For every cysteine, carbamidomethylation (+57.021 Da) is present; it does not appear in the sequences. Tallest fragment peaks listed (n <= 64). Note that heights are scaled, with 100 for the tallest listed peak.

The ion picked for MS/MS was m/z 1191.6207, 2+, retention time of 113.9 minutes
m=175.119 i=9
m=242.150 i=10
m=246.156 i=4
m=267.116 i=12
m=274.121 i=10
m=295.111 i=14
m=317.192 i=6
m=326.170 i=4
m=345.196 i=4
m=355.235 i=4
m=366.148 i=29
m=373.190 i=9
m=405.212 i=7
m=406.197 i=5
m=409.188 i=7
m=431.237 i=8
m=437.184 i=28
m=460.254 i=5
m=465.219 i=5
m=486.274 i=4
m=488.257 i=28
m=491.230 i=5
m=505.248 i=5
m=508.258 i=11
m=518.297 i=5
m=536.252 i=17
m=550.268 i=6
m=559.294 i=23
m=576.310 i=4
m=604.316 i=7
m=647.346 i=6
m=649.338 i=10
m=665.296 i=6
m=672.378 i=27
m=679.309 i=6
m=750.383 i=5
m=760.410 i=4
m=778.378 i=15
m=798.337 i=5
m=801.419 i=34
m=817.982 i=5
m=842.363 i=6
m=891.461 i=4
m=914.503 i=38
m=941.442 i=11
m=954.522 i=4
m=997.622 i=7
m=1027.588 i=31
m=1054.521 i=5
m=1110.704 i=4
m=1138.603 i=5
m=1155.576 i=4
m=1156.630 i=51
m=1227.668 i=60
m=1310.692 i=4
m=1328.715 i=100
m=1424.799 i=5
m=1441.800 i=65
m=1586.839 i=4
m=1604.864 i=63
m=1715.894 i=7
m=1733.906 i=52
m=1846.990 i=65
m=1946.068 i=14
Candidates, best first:
1. YMAAVLEYLTAEILELAGNAAR, 99%
Mods: none; Chemical formula: C107H172N26O33S; Calculated monoisotopic mass: 2381.2301 Da; Mass error: -1.4 ppm; Intensity explained: 87%
What each peak is:
- 175.119: y1
- 246.156: y2
- 317.192: y3
- 431.237: y4
- 488.257: y5
- 559.294: y6
- 672.378: y7
- 801.419: y8
- 914.503: y9
- 1027.588: y10
- 1156.630: y11
- 1227.668: y12
- 1328.715: y13
- 1441.800: y14
- 1604.864: y15
- 1733.906: y16
- 1846.990: y17
- 1946.068: y18
- 295.111: b2
- 366.148: b3
- 437.184: b4
- 536.252: b5
- 649.338: b6
- 778.378: b7
- 941.442: b8
- 1054.521: b9
- 1155.576: b10
- 1586.839: y15-H2O
- 1715.894: y16-H2O
- 267.116: a2
- 409.188: a4
- 508.258: a5
- 750.383: a7
- 242.150: internal AAV
- 274.121: internal MAA
- 355.235: internal AAVL
- 373.190: internal MAAV
- 406.197: internal LEY

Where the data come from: The analysed material came from Homo sapiens. Sample details: material: lung tissue; clinical group: lung adenocarcinoma tumor; method: nanoLC-MS/MS, Q Exactive Plus, data-dependent, label-free. Fragmentation | HCD.